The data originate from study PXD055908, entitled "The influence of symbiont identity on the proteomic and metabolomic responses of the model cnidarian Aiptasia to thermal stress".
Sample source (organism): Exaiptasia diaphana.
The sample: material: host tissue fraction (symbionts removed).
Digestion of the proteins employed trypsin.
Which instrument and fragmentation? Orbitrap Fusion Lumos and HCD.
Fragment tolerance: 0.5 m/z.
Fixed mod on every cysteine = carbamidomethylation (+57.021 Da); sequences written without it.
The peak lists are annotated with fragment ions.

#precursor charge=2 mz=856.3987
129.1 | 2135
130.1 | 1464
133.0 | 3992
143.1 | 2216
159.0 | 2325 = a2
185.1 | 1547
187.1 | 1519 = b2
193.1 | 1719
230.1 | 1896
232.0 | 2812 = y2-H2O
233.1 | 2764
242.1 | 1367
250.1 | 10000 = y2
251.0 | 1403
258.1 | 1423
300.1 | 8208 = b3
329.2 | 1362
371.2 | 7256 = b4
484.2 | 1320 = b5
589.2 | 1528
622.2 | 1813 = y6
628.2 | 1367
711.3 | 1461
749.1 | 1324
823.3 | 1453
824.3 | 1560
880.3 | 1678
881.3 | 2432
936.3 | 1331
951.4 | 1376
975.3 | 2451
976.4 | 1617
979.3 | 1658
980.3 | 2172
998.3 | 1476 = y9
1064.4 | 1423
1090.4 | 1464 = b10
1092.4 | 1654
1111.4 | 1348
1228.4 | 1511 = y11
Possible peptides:
1) ADLAIDDTKFTDGVCA: good, 90%
Modifications: only the fixed ones
Share of listed intensity explained: 44%
Order not fixed by the main ion series: A1-D2, T8-F10, T11-V14, C15-A16